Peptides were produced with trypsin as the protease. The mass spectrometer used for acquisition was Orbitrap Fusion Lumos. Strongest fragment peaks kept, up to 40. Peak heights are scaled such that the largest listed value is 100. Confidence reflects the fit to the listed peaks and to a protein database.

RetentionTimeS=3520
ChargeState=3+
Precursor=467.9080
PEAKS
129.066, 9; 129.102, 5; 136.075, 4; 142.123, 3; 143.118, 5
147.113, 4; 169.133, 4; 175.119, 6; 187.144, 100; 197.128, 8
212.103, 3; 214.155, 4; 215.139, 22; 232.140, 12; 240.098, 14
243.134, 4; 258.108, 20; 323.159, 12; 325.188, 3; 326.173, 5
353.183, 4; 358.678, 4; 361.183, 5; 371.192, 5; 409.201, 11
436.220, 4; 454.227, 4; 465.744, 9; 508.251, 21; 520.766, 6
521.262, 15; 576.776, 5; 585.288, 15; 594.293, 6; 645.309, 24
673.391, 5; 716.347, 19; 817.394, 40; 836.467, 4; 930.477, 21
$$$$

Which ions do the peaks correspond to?
y1 175.119
y2 232.140
y3 361.183
y4 508.251
y5 645.309
y5++ 323.159
y6 716.347
y6++ 358.678
y7 817.394
y7++ 409.201
y8 930.477
y8++ 465.744
y10++ 594.293
b2 215.139
y9-H2O++ 520.766
y10-H2O++ 585.288
b2-H2O 197.128
b3-H2O 326.173
b4-H2O 454.227
a2 187.144
internal EQ-H2O 240.098
internal LE 243.134
internal EQ 258.108
internal LEQ-H2O 353.183
internal LEQ 371.192

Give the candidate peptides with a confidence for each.
  TLEQITAHFEGR: high

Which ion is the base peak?
The ion a2 accounts for m/z 187.144: the first 2 residues (TL), charge 1+, minus CO.

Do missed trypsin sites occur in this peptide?
None were missed.